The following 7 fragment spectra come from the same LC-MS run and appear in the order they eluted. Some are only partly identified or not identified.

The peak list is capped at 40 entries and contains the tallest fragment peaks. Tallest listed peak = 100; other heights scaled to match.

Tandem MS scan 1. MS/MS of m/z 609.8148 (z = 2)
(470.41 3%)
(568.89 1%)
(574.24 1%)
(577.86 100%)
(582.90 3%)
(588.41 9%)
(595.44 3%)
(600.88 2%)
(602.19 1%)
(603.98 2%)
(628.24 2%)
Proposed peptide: [TMT6plex]-GC[Nethylmaleimide]IPTM[Oxidation]AR (prob. 0.60)
Observed mass: 1217.615 Da

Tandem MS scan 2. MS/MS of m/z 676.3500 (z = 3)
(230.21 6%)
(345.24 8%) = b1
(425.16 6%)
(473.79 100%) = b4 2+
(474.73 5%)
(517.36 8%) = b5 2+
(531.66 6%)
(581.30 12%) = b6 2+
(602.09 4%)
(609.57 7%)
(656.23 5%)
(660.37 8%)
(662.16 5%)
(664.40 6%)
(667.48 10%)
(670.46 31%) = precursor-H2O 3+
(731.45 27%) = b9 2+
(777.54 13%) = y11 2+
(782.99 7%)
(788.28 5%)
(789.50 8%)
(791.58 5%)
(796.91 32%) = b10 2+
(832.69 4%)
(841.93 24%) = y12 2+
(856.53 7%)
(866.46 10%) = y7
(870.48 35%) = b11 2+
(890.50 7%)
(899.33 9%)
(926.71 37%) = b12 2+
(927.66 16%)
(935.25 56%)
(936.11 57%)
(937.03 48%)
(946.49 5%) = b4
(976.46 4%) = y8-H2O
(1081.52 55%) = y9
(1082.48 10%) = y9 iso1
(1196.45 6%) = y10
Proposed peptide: [TMT6plex]-DEK[TMT6plex]DSQGENMFLR (prob. 0.99)
PTMs: a TMT 6/10/11-plex tag on the N-terminus and a TMT 6/10/11-plex tag on K3
Error: +4.3 ppm
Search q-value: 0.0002
Observed mass: 2026.028 Da

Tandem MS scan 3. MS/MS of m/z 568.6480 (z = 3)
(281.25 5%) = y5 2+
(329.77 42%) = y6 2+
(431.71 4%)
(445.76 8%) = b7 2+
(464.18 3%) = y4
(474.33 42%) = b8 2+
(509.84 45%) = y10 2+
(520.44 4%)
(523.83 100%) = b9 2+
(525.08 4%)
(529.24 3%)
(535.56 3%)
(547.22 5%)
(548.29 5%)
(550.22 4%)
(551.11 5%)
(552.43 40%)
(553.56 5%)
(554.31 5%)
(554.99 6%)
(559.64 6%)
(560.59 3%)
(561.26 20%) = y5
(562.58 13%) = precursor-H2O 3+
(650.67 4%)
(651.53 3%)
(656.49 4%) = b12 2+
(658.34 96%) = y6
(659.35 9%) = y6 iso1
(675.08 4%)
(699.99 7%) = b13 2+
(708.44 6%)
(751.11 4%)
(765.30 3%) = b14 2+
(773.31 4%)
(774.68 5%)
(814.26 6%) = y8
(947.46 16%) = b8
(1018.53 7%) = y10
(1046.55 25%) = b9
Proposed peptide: [TMT6plex]-RGGVSGFGVPPASMR (prob. 0.99)
PTMs: a TMT 6/10/11-plex tag on the N-terminus
Error: +4.8 ppm
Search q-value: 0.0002
Observed mass: 1702.922 Da

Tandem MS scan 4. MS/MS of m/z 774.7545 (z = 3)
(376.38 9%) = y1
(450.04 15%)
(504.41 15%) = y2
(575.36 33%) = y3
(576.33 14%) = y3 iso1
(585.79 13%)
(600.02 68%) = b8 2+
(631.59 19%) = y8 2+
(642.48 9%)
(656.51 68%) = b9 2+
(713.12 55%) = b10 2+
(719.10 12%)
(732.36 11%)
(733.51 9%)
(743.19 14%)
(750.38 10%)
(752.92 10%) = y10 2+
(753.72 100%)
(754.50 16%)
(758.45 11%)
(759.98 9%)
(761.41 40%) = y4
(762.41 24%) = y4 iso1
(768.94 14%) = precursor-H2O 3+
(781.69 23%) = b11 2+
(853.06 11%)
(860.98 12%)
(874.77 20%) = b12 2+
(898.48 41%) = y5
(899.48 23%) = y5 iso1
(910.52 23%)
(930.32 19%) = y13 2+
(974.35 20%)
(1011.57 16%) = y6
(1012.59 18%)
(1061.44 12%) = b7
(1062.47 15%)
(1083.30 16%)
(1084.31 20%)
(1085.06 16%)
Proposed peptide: [TMT6plex]-SFPQENEHLLHWAQK[TMT6plex] (prob. 0.99)
PTMs: a TMT 6/10/11-plex tag on the N-terminus and a TMT 6/10/11-plex tag on K15
Error: +4.1 ppm
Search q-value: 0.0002
Observed mass: 2321.242 Da

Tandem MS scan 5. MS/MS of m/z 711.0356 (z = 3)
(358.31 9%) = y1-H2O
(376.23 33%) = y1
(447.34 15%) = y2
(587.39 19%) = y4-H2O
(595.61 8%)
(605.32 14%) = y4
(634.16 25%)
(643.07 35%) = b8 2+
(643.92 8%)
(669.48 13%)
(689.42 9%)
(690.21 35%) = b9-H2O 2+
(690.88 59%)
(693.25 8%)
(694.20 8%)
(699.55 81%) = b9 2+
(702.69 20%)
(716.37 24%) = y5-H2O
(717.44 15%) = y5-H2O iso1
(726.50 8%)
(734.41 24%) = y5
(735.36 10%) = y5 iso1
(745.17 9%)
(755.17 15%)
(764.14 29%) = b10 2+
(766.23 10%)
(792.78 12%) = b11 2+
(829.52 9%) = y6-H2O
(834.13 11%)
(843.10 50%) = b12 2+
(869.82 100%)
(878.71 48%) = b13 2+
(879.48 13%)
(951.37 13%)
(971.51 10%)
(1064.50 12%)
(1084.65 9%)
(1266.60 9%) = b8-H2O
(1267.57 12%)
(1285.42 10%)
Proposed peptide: [TMT6plex]-FATEYC[Nethylmaleimide]NTIEGTAK[TMT6plex] (prob. 0.90)
PTMs: a TMT 6/10/11-plex tag on the N-terminus, N-ethylmaleimide on C6 and a TMT 6/10/11-plex tag on K14
Error: +6.6 ppm
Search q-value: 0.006
Observed mass: 2130.085 Da

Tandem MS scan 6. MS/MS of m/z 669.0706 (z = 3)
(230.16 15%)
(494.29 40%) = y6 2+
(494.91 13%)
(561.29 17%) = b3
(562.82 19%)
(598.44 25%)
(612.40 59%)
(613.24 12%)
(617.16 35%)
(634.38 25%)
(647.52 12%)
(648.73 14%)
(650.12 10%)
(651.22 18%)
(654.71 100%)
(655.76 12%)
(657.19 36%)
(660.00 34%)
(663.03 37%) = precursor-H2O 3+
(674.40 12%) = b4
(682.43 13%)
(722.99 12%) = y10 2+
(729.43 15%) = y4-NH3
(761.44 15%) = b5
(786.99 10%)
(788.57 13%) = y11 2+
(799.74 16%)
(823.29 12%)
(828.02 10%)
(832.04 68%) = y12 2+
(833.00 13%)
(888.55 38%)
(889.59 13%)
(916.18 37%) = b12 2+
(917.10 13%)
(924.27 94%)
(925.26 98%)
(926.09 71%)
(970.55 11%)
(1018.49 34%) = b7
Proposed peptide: [TMT6plex]-LSMLSQEIQTLK[TMT6plex]R (prob. 0.99)
PTMs: a TMT 6/10/11-plex tag on the N-terminus and a TMT 6/10/11-plex tag on K12
Error: +4.6 ppm
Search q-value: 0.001
Observed mass: 2004.190 Da

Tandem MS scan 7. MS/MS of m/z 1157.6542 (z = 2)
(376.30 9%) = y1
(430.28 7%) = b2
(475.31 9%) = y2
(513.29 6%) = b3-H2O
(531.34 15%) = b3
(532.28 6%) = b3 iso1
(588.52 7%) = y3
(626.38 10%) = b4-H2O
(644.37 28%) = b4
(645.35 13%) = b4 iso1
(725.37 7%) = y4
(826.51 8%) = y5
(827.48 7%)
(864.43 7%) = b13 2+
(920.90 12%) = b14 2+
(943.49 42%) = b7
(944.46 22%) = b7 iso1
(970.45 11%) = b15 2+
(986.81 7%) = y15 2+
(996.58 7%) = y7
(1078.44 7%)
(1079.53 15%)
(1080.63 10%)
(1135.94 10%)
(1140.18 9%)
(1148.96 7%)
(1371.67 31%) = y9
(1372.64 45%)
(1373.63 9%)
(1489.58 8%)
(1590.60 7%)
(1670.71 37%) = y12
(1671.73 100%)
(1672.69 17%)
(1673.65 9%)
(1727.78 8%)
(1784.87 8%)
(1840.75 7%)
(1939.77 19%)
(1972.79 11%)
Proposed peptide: [TMT6plex]-LSTLPSDFC[Nethylmaleimide]GLTHLVK[TMT6plex] (prob. 0.99)
PTMs: a TMT 6/10/11-plex tag on the N-terminus, N-ethylmaleimide on C9 and a TMT 6/10/11-plex tag on K16
Error: +5.6 ppm
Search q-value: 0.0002
Observed mass: 2313.294 Da

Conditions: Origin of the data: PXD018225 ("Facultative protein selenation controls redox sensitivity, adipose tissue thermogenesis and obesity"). Taxon: Mus musculus. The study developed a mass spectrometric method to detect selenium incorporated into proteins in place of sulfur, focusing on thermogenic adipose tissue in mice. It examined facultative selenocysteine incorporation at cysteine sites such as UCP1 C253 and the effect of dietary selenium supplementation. Proteolysis: trypsin. Acquisition details: instrument LTQ Orbitrap Velos, fragmentation CID. Fragment tolerance: 0.5 m/z.